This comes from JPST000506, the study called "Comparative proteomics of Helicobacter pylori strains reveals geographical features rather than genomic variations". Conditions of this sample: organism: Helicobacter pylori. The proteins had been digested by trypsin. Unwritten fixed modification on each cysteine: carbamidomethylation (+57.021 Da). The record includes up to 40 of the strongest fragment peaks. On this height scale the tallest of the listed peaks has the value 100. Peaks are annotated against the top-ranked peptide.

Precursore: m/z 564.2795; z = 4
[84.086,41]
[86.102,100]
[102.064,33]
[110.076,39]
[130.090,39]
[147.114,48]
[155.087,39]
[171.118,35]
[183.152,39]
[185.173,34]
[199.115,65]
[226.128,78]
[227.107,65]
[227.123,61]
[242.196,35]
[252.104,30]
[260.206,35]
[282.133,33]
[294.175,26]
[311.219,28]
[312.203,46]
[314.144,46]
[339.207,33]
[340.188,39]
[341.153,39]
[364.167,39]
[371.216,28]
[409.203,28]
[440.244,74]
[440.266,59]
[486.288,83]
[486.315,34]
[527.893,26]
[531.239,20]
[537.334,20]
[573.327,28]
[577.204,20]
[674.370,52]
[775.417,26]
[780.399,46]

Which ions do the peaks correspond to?
147.114: y1, 260.206: y2, 486.288: y4, 573.327: y5, 674.370: y6, 775.417: y7, 199.115: b2, 312.203: b3, 440.244: b4, 780.399: b7, 130.090: y1-NH3, 371.216: y3-H2O, 294.175: b3-H2O, 171.118: a2, 339.207: internal PLQ, 340.188: internal PEI, 341.153: internal PEN

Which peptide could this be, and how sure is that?
TPLQPENCSNPGAITTSPEIK [near certain]

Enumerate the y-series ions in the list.
y1, y2, y4, y5, y6 and y7.